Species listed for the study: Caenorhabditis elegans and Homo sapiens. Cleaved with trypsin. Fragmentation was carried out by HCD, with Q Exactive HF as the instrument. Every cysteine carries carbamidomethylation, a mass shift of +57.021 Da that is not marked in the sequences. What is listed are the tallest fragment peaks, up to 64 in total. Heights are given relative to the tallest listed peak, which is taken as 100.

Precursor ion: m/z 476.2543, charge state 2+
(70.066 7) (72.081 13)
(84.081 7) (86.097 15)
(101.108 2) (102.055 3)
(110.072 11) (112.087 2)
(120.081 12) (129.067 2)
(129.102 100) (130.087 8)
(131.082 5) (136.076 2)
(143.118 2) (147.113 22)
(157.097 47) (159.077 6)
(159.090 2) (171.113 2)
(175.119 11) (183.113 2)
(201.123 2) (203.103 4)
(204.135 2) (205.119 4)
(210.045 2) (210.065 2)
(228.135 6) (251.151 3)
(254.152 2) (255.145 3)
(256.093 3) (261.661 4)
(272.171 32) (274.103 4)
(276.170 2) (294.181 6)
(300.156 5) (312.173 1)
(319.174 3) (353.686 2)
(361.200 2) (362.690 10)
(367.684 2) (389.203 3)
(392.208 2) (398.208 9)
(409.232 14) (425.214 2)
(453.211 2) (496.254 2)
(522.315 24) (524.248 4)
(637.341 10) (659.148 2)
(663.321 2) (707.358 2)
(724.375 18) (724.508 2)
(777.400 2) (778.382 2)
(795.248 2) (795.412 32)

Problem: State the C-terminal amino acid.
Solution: Arginine (R).

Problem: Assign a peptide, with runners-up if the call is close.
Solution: {"GVASDLHPR": 0.99}

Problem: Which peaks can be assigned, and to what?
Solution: [(70.066, "Imm-P"), (72.081, "Imm-V"), (86.097, "Imm-L/I"), (110.072, "Imm-H"), (112.087, "Imm-R-NH3"), (129.102, "a2"), (131.082, "int(AS-CO)"), (143.118, "int(VA-CO)"), (157.097, "b2"), (159.077, "int(AS)"), (171.113, "int(VA)"), (175.119, "y1"), (228.135, "b3"), (251.151, "int(LH)"), (255.145, "y2-NH3"), (256.093, "int(ASD-H2O)"), (261.661, "y4²⁺"), (272.171, "y2"), (274.103, "int(ASD)"), (319.174, "y5²⁺"), (353.686, "y6-H2O²⁺"), (362.690, "y6²⁺"), (389.203, "b8²⁺"), (392.208, "y3-NH3"), (398.208, "y7²⁺"), (409.232, "y3"), (453.211, "int(SDLH)"), (522.315, "y4"), (637.341, "y5"), (724.375, "y6"), (778.382, "y7-NH3"), (795.412, "y7")]

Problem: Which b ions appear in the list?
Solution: b2, b3 and b8.

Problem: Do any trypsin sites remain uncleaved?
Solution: The peptide contains none.